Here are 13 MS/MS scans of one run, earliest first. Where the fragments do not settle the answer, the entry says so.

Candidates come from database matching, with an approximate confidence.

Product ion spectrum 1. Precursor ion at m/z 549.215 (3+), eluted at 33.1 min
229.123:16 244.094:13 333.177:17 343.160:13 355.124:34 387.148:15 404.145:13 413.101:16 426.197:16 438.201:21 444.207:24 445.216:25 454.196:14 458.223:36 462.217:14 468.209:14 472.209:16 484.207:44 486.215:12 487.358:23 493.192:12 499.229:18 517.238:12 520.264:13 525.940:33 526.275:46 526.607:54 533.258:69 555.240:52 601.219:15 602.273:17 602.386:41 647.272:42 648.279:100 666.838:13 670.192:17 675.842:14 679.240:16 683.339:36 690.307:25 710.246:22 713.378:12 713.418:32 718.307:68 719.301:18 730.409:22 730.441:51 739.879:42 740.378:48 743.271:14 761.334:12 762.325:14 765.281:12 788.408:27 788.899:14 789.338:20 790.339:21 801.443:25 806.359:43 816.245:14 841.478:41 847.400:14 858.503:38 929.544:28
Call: VEQDLAMGTDAEGEK + an iron(III) ion in place of three protons (+52.911 Da) (site open)
Conf.: 40%
Alternative assignments: none in contention
Ions assigned:
333.177 y3
444.207 y4-H2O
462.217 y4
533.258 y5
648.279 y6
765.281 y14-NH3++
789.338 y8-NH3
806.359 y8

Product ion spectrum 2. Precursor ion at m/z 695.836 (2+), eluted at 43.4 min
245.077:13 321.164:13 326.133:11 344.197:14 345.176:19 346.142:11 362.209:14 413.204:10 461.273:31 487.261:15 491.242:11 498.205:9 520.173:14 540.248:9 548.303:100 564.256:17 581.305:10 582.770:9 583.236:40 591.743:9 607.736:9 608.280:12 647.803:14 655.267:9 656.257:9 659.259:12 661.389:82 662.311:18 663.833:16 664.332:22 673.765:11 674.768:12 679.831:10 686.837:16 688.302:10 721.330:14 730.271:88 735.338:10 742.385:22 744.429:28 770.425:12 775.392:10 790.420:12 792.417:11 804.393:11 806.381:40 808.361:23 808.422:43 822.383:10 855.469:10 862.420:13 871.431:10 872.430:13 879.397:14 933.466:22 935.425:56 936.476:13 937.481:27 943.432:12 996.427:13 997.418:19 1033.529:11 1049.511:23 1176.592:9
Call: EVD(-h2o)EQM(ox)LSVQSK
Conf.: 35%
Alternative assignments: E(-h2o)VDEQM(ox)LSVQSK - 30%; EVDE(-h2o)QM(ox)LSVQSK - 25%
Ions assigned (top candidate):
326.133 b3
344.197 y3-H2O
345.176 y3-NH3
362.209 y3
461.273 y4
548.303 y5
583.236 b5
661.389 y6
663.833 prec-CH4SO++
664.332 prec-CH4SO++ iso1
730.271 b6
744.429 y7-CH4SO
790.420 y7-H2O
808.422 y7
936.476 y8

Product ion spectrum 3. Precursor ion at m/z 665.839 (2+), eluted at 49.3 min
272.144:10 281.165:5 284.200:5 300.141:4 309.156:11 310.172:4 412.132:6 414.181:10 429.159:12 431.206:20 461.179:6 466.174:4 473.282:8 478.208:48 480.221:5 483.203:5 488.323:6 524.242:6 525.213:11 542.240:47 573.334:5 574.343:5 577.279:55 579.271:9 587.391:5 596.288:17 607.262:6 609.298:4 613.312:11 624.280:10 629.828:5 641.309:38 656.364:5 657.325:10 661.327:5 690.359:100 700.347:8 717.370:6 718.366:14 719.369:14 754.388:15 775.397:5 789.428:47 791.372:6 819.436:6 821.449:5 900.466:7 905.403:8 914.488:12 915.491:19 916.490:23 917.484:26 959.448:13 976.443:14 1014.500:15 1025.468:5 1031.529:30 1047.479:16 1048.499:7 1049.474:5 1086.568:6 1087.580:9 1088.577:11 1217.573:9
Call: GILAADESVGS(-h2o)MAK
Conf.: 10%
Alternative assignments: GILAADES(-h2o)VGSMAK - 10%
Ions assigned (top candidate):
284.200 b3
524.242 y11++
657.325 prec-NH3++
661.327 y7
905.403 y9
976.443 y10
1047.479 y11

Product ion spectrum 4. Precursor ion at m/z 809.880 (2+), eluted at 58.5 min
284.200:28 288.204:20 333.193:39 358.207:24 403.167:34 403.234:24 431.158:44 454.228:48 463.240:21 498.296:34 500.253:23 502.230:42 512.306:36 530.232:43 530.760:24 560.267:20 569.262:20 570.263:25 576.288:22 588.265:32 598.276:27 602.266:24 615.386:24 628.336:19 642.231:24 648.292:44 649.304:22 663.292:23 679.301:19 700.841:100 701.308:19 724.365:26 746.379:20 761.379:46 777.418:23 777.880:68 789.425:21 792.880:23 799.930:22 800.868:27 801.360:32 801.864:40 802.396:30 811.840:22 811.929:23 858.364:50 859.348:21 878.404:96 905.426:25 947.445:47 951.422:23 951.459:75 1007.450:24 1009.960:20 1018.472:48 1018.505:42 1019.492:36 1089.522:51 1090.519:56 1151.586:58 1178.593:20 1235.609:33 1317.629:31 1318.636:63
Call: M(ox)AT(-h2o)EVAADALGEEWK
Conf.: 85%
Alternative assignments: none in contention
Bond coverage: 9 of 14; Stretches of unproven order: M1-A2, D8-A9, G11-E13, W14-K15
Ions assigned:
333.193 y2
431.158 b4
502.230 a5
530.232 b5
648.292 y5
700.841 y13++
761.379 y6
800.868 prec-H2O++
801.360 prec-NH3++
801.864 prec-NH3++ iso1
858.364 b9
947.445 y8
1018.472 y9
1089.522 y10
1090.519 y10 iso1
1317.629 y12

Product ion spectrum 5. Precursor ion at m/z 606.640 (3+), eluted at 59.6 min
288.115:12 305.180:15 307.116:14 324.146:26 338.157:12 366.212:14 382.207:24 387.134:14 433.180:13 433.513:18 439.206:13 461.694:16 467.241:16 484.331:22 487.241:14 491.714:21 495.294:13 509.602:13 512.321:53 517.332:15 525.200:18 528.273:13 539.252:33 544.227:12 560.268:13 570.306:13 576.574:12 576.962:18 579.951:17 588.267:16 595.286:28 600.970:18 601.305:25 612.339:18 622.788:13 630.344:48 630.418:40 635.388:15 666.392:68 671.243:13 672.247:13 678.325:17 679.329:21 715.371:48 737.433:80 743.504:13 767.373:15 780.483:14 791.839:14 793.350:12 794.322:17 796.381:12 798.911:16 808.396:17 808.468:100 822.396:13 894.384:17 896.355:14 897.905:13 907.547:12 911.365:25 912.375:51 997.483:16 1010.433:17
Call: KGVNLPGAAVDLPAVSEK with an iron(III) ion in place of three protons (+52.911 Da) (unlocalised)
Conf.: 40%
Alternative assignments: none in contention
Ions assigned:
382.207 b4-NH3
495.294 b5-NH3
512.321 b5
600.970 prec-NH3+++
601.305 prec-NH3+++ iso1
612.339 y6-H2O
630.344 y6
666.392 b7
737.433 b8
767.373 y15++
808.396 y16-NH3++
808.468 b9
907.547 b10
911.365 y8
1010.433 y9

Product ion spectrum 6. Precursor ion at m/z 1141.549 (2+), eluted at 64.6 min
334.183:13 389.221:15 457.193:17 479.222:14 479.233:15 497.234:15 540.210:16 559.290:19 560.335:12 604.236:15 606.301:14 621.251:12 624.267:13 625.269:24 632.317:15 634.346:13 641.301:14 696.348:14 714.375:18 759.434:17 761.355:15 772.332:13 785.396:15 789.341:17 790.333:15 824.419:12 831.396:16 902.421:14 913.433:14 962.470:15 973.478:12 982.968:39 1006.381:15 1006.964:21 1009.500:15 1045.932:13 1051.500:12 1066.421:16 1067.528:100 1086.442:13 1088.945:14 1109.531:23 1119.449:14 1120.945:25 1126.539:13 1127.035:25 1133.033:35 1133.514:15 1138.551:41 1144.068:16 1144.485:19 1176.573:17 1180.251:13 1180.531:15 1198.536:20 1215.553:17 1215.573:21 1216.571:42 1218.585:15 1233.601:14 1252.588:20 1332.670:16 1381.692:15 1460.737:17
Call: SVFYYEIQNAPEQAC(pam)HLAK
Conf.: 75%
Alternative assignments: none in contention
Ions assigned:
334.183 b3
479.233 b4-H2O
497.234 b4
696.348 y6-NH3
789.341 b6
824.419 y7-NH3
902.421 b7
1067.528 y9
1126.539 b9-H2O
1133.033 prec-NH3++
1138.551 y10
1198.536 b10-NH3
1215.573 b10
1252.588 y11

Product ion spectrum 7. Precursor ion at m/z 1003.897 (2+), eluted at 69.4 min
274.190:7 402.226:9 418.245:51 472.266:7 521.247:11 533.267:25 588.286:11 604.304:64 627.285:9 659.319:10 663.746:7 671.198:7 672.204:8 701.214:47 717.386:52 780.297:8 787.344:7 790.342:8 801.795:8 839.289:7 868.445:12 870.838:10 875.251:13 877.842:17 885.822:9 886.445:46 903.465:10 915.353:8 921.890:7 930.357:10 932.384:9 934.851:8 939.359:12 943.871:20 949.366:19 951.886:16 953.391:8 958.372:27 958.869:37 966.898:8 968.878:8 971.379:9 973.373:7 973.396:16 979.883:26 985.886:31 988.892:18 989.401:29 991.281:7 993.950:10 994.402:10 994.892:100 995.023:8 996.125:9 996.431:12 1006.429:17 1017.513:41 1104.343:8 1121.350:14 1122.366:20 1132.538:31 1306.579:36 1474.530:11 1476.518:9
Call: FSGLDQC(pam)DGGWLADGSVR + an iron(III) ion in place of three protons (+52.911 Da) (site open)
Conf.: 90%
Alternative assignments: none in contention
Ions assigned:
274.190 y2
418.245 y4
533.267 y5
604.304 y6
701.214 b6
717.386 y7
801.795 y14++
875.251 b7
877.842 y16-H2O++
886.445 y8-NH3
903.465 y8
930.357 y17++
994.892 prec-H2O++
1017.513 y10
1104.343 b10
1132.538 y11
1306.579 y12
1474.530 b13

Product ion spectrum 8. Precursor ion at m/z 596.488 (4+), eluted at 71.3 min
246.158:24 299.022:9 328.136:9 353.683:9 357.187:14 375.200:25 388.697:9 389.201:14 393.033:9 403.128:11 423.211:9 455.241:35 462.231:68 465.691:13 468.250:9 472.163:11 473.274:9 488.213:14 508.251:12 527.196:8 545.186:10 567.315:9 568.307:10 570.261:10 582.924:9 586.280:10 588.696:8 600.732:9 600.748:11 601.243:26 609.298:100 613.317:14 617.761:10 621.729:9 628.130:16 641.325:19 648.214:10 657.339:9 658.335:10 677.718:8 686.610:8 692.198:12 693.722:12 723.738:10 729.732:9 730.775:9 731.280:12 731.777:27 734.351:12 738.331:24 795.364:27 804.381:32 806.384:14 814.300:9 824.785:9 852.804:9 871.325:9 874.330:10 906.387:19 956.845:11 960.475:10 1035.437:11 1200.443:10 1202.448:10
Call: AFVHWYVGEGMEEGEFSEAR, carrying an iron(III) ion in place of three protons (+52.911 Da) at an undetermined site
Conf.: 90%
Alternative assignments: none in contention
Ions assigned:
246.158 y2
357.187 y3-H2O
375.200 y3
423.211 int VHW
455.241 b4
462.231 y4
586.280 int VHWY
609.298 y5
641.325 b5
738.331 y6
795.364 y7
804.381 b6
814.300 b14-H2O++
906.387 y8-H2O
960.475 b8
1035.437 y9-H2O

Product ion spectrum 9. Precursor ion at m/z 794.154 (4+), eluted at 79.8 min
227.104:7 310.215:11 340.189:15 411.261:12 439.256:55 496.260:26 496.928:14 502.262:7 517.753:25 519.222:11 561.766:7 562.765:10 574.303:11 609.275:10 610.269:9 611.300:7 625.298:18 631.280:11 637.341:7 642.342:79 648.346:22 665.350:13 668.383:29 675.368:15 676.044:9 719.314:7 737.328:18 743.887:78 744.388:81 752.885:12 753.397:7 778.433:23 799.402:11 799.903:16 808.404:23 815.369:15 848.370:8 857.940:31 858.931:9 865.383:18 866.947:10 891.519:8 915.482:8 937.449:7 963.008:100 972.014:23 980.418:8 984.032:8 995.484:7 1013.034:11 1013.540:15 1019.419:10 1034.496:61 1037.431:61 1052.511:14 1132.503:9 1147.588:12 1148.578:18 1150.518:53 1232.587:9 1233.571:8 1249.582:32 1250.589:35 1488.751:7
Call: YASIC(pam)QQN(-nh3)GIVPIVEPEILPDGDHDLKR
Conf.: 30%
Alternative assignments: YASIC(pam)QQ(-nh3)NGIVPIVEPEILPDGDHDLKR - 5%
Ions assigned (top candidate):
227.104 int EP
439.256 int PIVE
502.262 y13+++
517.753 y9-H2O++
609.275 b5
648.346 y17+++
665.350 int PIVEPE
668.383 y5
719.314 b6-H2O
737.328 b6
743.887 y13-H2O++
744.388 y13-H2O++ iso1
752.885 y13++
808.404 y14-H2O++
857.940 y15-H2O++
865.383 b7
866.947 y15++
937.449 y8-H2O
963.008 y17-H2O++
972.014 y17++
1013.034 y18-NH3++
1013.540 y18-NH3++ iso1
1019.419 b9
1034.496 y9-H2O
1052.511 y9
1132.503 b10
1147.588 y10-H2O
1148.578 y10-NH3

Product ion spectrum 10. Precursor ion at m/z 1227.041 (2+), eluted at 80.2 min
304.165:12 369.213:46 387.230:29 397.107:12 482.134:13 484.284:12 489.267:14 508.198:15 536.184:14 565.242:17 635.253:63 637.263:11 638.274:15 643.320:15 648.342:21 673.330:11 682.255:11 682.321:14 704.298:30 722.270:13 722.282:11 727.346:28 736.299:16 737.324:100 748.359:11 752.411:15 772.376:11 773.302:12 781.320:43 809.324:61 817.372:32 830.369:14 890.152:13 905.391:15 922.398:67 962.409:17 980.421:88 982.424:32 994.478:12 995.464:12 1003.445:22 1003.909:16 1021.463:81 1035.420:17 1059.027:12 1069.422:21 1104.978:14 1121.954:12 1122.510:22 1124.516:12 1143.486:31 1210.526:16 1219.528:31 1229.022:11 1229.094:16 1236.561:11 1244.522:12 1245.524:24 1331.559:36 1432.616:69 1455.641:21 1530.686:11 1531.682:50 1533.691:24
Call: LVSSPC(triox)C(pam)IVTSTYGWTANM(ox)ER
Conf.: 85%
Alternative assignments: none in contention
Bond coverage: 13 of 20; Stretches of unproven order: L1-S4, C6-C7, T16-A17, N18-M19, E20-R21
Ions assigned:
304.165 y2
369.213 b4-H2O
387.230 b4
484.284 b5
536.184 int PC(triox)C(pam)I
565.242 y4
635.253 int PC(triox)C(pam)IV
673.330 y6-CH4SO
736.299 int PC(triox)C(pam)IVT
737.324 y6
781.320 a7
809.324 b7
905.391 y7-H2O
922.398 b8
962.409 y8-H2O
980.421 y8
1003.445 b9-H2O
1021.463 b9
1122.510 b10
1143.486 y9
1244.522 y10
1331.559 y11
1432.616 y12
1455.641 b13-H2O
1530.686 b14
1531.682 y13

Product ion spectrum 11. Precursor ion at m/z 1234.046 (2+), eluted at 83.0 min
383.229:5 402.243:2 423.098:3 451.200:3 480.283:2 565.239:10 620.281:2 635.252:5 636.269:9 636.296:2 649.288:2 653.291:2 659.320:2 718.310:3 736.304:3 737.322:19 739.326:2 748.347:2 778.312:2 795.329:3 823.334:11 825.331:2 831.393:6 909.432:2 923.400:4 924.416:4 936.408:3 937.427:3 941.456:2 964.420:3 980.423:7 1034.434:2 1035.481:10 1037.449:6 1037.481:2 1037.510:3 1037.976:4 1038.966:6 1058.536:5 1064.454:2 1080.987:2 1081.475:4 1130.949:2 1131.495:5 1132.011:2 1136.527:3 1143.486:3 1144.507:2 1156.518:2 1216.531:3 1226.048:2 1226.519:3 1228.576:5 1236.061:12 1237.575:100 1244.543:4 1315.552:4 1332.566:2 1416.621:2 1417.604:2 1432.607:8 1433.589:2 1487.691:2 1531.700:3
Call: LVTSPC(triox)C(pam)IVTSTYGWTANM(ox)ER
Conf.: 90%
Alternative assignments: none in contention
Bond coverage: 13 of 20; Stretches of unproven order: L1-C6, M19-R21
Ions assigned:
383.229 b4-H2O
423.098 int PC(triox)C(pam)
451.200 y3
480.283 b5-H2O
565.239 y4
635.252 int PC(triox)C(pam)IV
636.269 y5
649.288 b6
737.322 y6
823.334 b7
923.400 y7
936.408 b8
980.423 y8
1035.481 b9
1136.527 b10
1143.486 y9
1226.519 y10-H2O
1244.543 y10
1432.607 y12
1487.691 b13
1531.700 y13

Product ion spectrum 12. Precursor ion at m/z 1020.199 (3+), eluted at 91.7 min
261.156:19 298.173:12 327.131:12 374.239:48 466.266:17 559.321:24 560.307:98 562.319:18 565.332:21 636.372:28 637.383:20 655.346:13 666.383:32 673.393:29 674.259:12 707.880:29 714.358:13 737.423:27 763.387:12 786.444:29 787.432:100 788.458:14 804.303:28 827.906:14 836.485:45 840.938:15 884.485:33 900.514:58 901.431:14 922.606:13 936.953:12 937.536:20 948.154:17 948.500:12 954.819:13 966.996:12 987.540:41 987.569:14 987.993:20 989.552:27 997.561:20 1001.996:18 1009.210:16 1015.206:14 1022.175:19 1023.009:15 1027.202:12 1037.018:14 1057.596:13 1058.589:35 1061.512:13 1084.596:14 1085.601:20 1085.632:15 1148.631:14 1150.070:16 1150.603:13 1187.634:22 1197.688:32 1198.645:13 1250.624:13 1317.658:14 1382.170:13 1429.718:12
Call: TVPPAVTGITFLSGGQSEEEASINLN(deam)AINK
Conf.: 90%
Alternative assignments: TVPPAVTGITFLSGGQSEEEASIN(deam)LNAINK - 10%
Bond coverage: 18 of 29; Stretches of unproven order: T1-V2, P4-A5, G8-I9, S13-E19, N26-A27, N29-K30
Ions assigned (top candidate):
261.156 y2
298.173 b3
374.239 y3
466.266 b5
560.307 y5
565.332 b6
666.383 b7
673.393 y6
714.358 y13-H2O++
787.432 y7
836.485 b9
900.514 y8
937.536 b10
987.540 y9
987.993 y19++
1058.589 y10
1061.512 y20++
1084.596 b11
1187.634 y11
1197.688 b12
1429.718 y28++

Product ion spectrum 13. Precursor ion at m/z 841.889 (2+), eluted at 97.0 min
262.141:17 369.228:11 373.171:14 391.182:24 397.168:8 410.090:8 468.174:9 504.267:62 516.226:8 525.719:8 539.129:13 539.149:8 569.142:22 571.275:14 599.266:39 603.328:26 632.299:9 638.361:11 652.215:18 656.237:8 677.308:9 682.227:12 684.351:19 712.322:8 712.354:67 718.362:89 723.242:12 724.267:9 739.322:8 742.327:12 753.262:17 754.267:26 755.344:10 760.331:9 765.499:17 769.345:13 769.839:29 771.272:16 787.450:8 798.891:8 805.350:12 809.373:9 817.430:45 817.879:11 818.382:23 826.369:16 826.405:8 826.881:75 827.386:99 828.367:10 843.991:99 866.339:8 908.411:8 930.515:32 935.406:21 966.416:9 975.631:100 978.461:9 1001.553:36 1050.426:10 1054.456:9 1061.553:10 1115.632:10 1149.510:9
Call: SLADELALVDVLEDK with an iron(III) ion in place of three protons (+52.911 Da) (unlocalised)
Conf.: 90%
Alternative assignments: none in contention
Ions assigned:
262.141 y2
373.171 y3-H2O
391.182 y3
504.267 y4
569.142 b5
603.328 y5
682.227 b6
718.362 y6
753.262 b7
817.430 y7
866.339 b8
930.515 y8
1001.553 y9

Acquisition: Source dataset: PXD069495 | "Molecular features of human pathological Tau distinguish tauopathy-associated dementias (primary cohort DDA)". Sample organism: Homo sapiens. Experimental condition: material: cerebral cortex; clinical group: chronic traumatic encephalopathy; extract: sarkosyl-insoluble fraction. The protease used was trypsin. Instrument: timsTOF Pro.